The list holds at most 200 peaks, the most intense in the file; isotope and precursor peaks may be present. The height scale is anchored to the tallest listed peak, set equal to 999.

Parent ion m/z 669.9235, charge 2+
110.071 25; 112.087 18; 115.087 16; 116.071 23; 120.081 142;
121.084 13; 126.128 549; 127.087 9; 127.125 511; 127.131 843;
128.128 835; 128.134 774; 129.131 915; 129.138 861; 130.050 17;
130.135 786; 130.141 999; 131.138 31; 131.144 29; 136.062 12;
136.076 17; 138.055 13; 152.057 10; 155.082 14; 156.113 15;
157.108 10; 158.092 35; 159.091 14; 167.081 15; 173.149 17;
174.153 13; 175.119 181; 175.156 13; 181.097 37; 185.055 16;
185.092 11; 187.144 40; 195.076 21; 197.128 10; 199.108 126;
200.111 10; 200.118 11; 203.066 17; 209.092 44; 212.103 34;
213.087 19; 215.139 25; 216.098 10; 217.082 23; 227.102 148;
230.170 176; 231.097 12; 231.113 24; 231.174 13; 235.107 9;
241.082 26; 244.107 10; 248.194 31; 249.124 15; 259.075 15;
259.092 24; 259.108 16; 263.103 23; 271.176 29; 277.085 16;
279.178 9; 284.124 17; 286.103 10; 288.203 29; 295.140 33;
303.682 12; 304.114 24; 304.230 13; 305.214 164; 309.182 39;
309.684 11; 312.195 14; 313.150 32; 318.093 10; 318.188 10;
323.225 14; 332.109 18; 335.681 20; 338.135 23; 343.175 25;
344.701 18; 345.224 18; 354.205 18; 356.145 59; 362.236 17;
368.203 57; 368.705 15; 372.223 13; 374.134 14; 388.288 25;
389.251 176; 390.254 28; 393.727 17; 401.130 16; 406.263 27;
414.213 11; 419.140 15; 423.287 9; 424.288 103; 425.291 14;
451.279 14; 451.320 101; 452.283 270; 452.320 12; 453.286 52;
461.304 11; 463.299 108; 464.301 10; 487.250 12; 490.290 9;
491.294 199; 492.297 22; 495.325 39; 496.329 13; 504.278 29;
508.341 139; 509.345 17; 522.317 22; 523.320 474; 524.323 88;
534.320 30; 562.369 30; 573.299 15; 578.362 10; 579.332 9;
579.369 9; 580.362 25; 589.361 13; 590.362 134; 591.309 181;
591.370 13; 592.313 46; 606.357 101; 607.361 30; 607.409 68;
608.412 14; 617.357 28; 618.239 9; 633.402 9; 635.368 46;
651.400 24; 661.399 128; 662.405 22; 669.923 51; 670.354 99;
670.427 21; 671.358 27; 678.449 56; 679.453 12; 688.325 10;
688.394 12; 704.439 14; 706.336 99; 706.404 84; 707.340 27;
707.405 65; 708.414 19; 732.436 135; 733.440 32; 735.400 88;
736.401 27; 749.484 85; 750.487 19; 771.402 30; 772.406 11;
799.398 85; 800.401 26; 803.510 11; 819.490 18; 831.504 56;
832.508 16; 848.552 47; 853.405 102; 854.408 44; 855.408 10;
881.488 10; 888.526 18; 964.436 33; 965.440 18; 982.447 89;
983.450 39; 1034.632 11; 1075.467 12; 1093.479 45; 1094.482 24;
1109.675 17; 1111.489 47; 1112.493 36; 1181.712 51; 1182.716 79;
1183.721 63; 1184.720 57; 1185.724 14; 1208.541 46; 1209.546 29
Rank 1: [TMTpro]-WVAAVGK[TMTpro] [99%]
Mods: a TMTpro tag on the N-terminus and a TMTpro tag on K7; Explained intensity: 60%; Protein match: Prostaglandin E synthase 2 (PTGES2, Q9H7Z7); Residues: 314-320; Taxon: Homo sapiens; Residues the ladder does not order: none
Ion assignments: 126.128 = tag reporter | 127.125 = tag reporter | 127.131 = tag reporter | 128.128 = tag reporter | 128.134 = tag reporter | 129.131 = tag reporter | 129.138 = tag reporter | 130.135 = tag reporter | 130.141 = tag reporter | 131.138 = tag reporter | 131.144 = tag reporter | 159.091 = immonium W | 305.214 = cleaved tag | 451.320 = y1 | 452.320 = y1+i | 463.299 = a1 | 464.301 = a1+i | 491.294 = b1 | 492.297 = b1+i | 508.341 = y2 | 509.345 = y2+i | 562.369 = a2 | 590.362 = b2 | 591.370 = b2+i | 607.409 = y3 | 608.412 = y3+i | 633.402 = a3 | 661.399 = b3 | 662.405 = b3+i | 669.923 = parent²⁺ | 670.427 = parent²⁺+i | 678.449 = y4 | 679.453 = y4+i | 704.439 = a4 | 732.436 = b4 | 733.440 = b4+i | 749.484 = y5 | 750.487 = y5+i | 803.510 = a5 | 831.504 = b5 | 832.508 = b5+i | 848.552 = y6 | 888.526 = b6
Probable second peptide in the scan: [TMTpro]-FAM[Oxidation]EPEEFDSDTLR, 3+, precursor 669.65. Ions: 175.119 = y1 | 288.203 = y2 | 389.251 = y3 | 504.278 = y4 | 523.320 = b2 | 591.309 = y5 | 670.354 = b3 | 706.336 = y6 | 799.398 = b4 | 853.405 = y7 | 982.447 = y8 | 1111.489 = y9 | 1208.541 = y10

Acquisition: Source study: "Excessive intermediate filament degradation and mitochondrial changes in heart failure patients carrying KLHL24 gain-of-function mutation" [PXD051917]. Source species: Homo sapiens. Peptides were produced with trypsin as the protease. Spectra from Orbitrap Exploris 480, fragmentation method HCD.